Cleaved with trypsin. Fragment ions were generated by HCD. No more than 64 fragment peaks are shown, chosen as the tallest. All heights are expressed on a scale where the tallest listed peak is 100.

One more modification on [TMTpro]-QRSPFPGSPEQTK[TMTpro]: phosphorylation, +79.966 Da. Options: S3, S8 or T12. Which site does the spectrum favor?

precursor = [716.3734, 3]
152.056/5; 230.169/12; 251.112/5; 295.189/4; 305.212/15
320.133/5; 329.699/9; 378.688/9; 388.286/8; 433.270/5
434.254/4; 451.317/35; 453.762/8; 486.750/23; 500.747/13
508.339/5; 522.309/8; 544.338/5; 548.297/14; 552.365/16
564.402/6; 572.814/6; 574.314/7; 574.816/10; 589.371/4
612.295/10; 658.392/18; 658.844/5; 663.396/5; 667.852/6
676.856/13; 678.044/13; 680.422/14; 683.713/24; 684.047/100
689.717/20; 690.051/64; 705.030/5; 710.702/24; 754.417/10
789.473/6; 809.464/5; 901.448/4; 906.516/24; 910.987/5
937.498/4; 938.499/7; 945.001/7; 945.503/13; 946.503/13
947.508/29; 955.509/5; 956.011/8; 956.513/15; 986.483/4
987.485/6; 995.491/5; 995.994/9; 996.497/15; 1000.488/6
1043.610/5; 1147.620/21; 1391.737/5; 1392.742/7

The location is S3: [TMTpro]-QRS[Phospho]PFPGSPEQTK[TMTpro]. b3^2+ at 378.688, b5^2+ at 500.747 and y8 at 1147.620 will fit S3 but will not fit S8. S3, not T12, is consistent with y2 at 552.365, y5 at 906.516 and y8 at 1147.620.

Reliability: 99%
Fragment assignments: y1 = 451.317 | p-NH3^3+ = 710.702 | p-H3PO4^3+ = 683.713 | y5 = 906.516 | y8 = 1147.620 | b3-H3PO4 = 658.392 | y2 = 552.365 | cleaved tag = 305.212 | y3 = 680.422 | b5^2+ = 500.747 | b8-H2O^2+ = 612.295 | b3-H3PO4^2+ = 329.699 | b3^2+ = 378.688 | y5^2+ = 453.762 | y8^2+ = 574.314 | y10 isotope = 1392.742 | b5 = 1000.488 | y4 = 809.464 | y10 = 1391.737 | y3-NH3 = 663.396 | b1 = 433.270 | b2^2+ = 295.189 | b2 = 589.371